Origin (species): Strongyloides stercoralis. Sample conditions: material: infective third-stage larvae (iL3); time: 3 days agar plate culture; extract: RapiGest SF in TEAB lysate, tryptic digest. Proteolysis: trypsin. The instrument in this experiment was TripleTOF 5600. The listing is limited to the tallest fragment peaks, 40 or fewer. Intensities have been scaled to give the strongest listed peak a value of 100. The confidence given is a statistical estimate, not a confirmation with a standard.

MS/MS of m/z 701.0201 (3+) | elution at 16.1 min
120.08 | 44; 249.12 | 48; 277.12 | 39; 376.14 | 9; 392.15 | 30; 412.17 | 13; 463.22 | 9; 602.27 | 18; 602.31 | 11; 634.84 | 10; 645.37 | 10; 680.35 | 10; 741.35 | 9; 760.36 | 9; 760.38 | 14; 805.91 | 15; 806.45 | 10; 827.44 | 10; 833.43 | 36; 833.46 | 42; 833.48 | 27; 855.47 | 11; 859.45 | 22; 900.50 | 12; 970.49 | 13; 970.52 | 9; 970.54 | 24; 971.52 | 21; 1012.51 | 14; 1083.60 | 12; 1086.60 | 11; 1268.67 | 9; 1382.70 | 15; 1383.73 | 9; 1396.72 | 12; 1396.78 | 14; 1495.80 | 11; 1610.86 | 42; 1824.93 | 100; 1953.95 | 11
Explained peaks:
- y7, 833.46
- y8, 970.52
- y9, 1083.60
- y11, 1268.67
- y11++, 634.84
- y12, 1396.72
- y13, 1495.80
- y14, 1610.86
- y14++, 805.91
- y15++, 855.47
- y16, 1824.93
- y17, 1953.95
- b2, 277.12
- b3, 392.15
- a2, 249.12
- Imm-F, 120.08
Likeliest peptide: FEDVDVQNALHPFITAER (confidence 99%)
Mods: none
Molecular formula: C94H141N25O30
Calculated monoisotopic mass: 2100.0276 Da
Error: +5.2 ppm
Intensity explained: 56%
Cleavages seen: 10 of 17
Observed mass: 2100.038 Da
Order not shown by the fragments: N8-A9, P12-R18